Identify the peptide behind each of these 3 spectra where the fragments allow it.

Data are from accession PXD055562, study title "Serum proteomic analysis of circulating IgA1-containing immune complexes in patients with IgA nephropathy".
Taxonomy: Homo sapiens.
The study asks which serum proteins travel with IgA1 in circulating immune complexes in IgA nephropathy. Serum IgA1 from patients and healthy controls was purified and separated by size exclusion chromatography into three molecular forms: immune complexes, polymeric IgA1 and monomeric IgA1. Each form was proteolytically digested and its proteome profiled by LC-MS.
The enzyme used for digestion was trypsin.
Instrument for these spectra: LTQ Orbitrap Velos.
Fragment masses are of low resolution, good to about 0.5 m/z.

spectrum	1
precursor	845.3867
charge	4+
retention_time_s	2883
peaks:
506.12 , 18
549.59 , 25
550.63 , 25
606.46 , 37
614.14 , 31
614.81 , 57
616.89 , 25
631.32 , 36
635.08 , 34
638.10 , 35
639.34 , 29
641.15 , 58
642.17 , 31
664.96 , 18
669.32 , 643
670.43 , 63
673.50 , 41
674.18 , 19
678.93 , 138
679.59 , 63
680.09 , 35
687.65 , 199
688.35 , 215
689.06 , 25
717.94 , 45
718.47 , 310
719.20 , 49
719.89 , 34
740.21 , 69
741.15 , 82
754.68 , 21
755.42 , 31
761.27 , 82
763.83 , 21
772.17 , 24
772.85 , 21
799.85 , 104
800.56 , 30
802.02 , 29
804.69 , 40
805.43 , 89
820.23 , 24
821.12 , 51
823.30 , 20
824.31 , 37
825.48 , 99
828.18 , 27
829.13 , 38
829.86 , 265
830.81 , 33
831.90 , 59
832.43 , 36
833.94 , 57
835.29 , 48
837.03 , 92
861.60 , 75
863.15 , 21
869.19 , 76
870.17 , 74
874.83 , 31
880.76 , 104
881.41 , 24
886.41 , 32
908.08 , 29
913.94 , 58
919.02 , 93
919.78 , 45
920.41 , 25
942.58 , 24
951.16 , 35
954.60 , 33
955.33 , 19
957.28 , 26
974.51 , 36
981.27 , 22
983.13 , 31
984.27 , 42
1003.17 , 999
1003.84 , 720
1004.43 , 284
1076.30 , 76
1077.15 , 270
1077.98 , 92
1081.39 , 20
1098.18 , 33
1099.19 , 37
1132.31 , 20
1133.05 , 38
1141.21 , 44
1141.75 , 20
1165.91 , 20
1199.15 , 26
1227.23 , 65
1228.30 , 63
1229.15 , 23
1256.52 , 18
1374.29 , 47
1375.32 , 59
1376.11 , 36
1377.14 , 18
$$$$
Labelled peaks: y17++ at 919.02 | y19++ +PA at 1003.17 | y19+++ at 669.32 | y20+++ +M[Oxidation] at 718.47 | y21+++ +E at 761.27 | b6 at 641.15 | b7 +V at 740.21 | b8 +E at 869.19 | b10 +ND at 1098.18 | b11 +E at 1227.23 | b12 +M[Oxidation] at 1374.29 | b12++ at 687.65 | b6 iso1 at 642.17 | b11 iso1 at 1228.30
Best hit: SHCIAEVENDEM[Oxidation]PADLPSLAADFVESKDVCK
Match confidence: 90%
Modified residues: oxidation on M12
Chemical formula: C142H224N36O53S3
Intensity explained: 35%
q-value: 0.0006
Protein: Albumin (ALB, P02768)
Residues: 311-341
Order taken from the database: S1-E6, N9-D10, P13-A14, D15-K31

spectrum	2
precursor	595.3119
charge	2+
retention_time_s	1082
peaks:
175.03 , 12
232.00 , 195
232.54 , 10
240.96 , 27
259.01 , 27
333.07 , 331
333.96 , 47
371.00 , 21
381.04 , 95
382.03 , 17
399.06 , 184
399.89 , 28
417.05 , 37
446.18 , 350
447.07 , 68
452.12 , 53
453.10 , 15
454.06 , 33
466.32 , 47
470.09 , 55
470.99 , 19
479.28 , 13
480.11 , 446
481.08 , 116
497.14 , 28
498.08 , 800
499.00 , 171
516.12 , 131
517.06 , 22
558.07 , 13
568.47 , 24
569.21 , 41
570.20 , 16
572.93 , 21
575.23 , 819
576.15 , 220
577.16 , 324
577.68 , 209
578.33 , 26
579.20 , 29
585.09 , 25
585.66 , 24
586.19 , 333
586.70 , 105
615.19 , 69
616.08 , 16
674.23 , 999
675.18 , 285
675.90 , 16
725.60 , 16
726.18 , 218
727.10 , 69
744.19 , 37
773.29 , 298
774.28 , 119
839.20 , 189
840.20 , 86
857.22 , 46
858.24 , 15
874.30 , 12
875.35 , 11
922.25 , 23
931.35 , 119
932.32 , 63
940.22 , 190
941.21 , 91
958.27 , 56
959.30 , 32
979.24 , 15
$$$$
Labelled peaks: none
Best hit: none found

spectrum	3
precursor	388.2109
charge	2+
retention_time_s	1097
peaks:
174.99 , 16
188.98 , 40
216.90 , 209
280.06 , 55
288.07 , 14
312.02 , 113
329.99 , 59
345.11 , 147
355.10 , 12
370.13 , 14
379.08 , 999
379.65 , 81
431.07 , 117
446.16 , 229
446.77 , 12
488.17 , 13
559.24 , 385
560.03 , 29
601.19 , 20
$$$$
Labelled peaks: y1 +R at 174.99 | y2 +L at 288.07 | y4 +SA at 446.16 | b3 +[Acetyl]-MVG at 329.99 | b5 +SA at 488.17 | b6 +L at 601.19 | b3-H2O at 312.02 | precursor-H2O++ at 379.08
Best hit: [Acetyl]-MVGSALR
Match confidence: 35%
Other candidates: something unlisted, probability 65%